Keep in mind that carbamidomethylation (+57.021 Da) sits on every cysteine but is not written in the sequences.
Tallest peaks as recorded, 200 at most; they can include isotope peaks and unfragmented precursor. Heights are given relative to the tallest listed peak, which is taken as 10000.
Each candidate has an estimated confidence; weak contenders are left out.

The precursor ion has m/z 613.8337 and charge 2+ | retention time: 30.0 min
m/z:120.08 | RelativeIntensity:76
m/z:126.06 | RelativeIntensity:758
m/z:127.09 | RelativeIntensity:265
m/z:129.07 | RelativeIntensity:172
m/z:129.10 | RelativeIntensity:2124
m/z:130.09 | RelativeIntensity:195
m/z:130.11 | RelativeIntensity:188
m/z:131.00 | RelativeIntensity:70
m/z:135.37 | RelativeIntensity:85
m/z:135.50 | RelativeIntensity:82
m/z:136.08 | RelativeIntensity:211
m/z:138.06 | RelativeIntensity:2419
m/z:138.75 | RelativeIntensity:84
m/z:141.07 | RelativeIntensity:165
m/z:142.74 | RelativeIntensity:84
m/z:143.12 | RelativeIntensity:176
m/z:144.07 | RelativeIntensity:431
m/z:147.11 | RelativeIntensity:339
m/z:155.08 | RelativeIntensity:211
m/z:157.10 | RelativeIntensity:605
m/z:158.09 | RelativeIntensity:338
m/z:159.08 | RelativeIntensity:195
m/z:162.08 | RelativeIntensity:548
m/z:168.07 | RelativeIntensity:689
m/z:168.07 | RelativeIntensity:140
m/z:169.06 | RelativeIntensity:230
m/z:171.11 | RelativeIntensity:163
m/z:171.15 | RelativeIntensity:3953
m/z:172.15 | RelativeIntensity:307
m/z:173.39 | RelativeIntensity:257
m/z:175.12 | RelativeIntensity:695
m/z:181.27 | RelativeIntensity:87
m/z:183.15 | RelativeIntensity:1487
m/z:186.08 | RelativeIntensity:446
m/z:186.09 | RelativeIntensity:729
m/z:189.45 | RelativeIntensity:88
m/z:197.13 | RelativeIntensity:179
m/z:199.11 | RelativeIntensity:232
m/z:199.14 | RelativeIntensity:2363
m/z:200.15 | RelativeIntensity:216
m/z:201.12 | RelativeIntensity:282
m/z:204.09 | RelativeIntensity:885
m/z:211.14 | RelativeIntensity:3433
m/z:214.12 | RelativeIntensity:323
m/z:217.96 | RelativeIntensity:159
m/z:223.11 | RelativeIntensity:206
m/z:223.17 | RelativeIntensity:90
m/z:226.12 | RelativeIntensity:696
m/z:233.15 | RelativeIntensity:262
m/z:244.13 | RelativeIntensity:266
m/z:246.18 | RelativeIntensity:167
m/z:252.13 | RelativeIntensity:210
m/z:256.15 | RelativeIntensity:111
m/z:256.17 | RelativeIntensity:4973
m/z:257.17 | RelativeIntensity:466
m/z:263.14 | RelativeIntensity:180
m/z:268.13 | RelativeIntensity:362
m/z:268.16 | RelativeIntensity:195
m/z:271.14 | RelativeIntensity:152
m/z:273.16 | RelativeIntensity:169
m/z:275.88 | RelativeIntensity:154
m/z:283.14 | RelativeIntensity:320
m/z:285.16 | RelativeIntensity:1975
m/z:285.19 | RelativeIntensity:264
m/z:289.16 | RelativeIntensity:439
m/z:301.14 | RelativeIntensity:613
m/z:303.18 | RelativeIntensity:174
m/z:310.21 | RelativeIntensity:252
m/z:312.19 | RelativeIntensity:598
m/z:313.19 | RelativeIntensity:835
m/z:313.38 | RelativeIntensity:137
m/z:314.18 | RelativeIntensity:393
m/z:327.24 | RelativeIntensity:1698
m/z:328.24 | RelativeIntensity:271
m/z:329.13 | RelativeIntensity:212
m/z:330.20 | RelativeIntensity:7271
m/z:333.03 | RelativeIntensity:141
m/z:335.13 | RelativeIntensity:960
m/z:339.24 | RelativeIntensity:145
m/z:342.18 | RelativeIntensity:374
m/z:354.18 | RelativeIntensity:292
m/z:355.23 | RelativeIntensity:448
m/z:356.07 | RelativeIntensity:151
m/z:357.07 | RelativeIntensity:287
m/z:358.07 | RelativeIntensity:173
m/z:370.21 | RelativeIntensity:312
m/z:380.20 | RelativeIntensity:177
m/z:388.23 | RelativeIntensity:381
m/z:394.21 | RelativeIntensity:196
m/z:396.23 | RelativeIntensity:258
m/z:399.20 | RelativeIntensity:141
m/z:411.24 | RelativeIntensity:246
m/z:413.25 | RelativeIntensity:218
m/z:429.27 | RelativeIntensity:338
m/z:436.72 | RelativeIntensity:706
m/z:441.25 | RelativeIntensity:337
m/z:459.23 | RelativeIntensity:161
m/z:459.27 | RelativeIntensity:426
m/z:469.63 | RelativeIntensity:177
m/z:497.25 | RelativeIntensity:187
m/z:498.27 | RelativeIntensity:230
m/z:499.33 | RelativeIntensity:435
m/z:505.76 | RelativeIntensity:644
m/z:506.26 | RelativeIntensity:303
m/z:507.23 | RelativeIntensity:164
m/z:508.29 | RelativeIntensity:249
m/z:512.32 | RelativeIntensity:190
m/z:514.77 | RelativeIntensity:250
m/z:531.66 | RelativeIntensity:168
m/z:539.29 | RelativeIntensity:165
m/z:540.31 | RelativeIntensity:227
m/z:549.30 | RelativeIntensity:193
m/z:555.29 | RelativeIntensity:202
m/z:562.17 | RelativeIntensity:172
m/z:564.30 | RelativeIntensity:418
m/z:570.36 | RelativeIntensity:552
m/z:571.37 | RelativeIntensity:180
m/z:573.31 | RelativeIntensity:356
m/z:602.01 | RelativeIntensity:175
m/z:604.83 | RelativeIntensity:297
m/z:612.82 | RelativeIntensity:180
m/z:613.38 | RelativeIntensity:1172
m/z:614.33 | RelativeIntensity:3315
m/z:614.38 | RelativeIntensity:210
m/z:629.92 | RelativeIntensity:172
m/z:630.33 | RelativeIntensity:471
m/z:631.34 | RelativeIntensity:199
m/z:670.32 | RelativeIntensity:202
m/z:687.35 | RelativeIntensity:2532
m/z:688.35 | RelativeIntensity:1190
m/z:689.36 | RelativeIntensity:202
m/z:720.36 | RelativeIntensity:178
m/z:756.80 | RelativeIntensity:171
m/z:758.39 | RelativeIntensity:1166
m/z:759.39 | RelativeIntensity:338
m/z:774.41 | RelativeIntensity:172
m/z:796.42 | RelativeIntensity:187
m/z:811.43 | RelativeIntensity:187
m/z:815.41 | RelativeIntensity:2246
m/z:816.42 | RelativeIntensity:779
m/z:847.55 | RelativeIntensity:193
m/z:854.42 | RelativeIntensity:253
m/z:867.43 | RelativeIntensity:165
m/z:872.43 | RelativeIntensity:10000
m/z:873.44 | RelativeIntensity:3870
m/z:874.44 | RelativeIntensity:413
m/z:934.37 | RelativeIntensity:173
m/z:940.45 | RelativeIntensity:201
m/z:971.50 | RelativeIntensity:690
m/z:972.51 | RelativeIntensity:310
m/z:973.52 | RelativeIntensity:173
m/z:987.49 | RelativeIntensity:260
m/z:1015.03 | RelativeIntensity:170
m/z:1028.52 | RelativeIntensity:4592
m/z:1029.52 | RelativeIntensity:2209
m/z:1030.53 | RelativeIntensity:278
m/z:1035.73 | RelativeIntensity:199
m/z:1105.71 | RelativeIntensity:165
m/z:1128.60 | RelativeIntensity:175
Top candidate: VVGVGGAGGNAVNR, 99%
Mass error: +0.1 ppm
Bonds covered: 13 of 13
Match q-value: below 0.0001
Observed mass: 1225.653 Da
Stretches of unproven order: none
Peak identities:
872.43  y10+
256.17  b3+
1028.52  y12+
171.15  a2+
873.44  y10+ M+1
687.35  y7+
199.14  b2+
815.41  y9+
1029.52  y12+ M+1
129.10  internal VG-CO
285.16  internal NAV
327.24  a4+
688.35  y7+ M+1
758.39  y8+
313.19  internal VGVG
816.42  y9+ M+1
186.09  internal NA
436.72  y10++
175.12  y1+
971.50  y11+
157.10  internal VG
630.33  y6+
257.17  b3+ M+1
355.23  b4+
289.16  y2+
459.27  y4+
564.30  y13++
874.44  y10+ M+2
388.23  y3+
342.18  internal GNAV
573.31  y5+
158.09  y1-NH3+
759.39  y8+ M+1
214.12  internal VN
972.51  y11+ M+1
172.15  a2+ M+1
604.83  precursor-H2O++
1030.53  y12+ M+2
328.24  a4+ M+1
514.77  y12++
540.31  b7+
200.15  b2+ M+1
689.36  y7+ M+2
670.32  y7-NH3+
631.34  y6+ M+1
512.32  a7+
130.11  internal VG-CO M+1
143.12  internal AV-CO
129.07  internal GA
171.11  internal AV
271.14  internal GVGG
399.20  internal NAVN

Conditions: Experimental condition: organism: human gut microbiota; material: fecal microbes (stool). The peptides come from proteins digested with trypsin. Acquired on Orbitrap Fusion with HCD.